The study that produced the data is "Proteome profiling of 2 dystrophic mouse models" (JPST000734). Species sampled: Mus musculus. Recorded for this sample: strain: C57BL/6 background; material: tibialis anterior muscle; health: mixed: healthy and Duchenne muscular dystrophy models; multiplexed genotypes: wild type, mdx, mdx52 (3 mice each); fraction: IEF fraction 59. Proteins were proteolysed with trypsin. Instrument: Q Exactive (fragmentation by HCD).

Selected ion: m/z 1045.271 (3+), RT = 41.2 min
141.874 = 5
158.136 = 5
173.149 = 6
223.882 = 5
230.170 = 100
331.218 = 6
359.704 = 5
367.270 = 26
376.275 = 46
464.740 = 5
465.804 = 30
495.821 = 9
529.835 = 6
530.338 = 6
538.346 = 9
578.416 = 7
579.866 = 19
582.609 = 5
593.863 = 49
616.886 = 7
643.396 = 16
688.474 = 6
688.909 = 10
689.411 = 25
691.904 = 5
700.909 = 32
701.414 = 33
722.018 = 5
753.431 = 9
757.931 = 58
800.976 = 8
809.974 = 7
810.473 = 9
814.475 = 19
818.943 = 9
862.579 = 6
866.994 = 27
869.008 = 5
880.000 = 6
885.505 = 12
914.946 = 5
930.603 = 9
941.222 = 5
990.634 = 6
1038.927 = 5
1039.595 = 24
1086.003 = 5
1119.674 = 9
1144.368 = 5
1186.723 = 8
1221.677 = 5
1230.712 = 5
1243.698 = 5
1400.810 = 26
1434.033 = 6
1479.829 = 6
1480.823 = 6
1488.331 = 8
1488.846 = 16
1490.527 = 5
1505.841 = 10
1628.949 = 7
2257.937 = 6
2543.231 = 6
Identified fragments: 230.170 is whole tag | 331.218 is b1 | 367.270 is y2++ | 376.275 is y1 | 465.804 is b4++ | 495.821 is y4++ | 529.835 is b5++ | 530.338 is b5++ isotope | 593.863 is b6++ | 616.886 is y6++ | 643.396 is b7++ | 688.474 is b2 | 688.909 is y8++ | 691.904 is b8-H2O++ | 700.909 is b8++ | 701.414 is b8++ isotope | 753.431 is y9++ | 800.976 is y10-H2O++ | 809.974 is y10++ | 810.473 is y10++ isotope | 862.579 is y3 | 930.603 is b4 | 990.634 is y4 | 1039.595 is parent-NH3+++ | 1119.674 is y5 | 1186.723 is b6 | 1400.810 is b8 | 1505.841 is y9
Proposed peptide: [TMT6plex]-TK[TMT6plex]LEQQVDDLEGSLEQEK[TMT6plex]K[TMT6plex]
Posterior probability: 90%
Other candidates: none found
Chemical formula: C125[13C]16H237N29[15N]4O45; Share of listed intensity explained: 60%; Observed mass: 3132.791 Da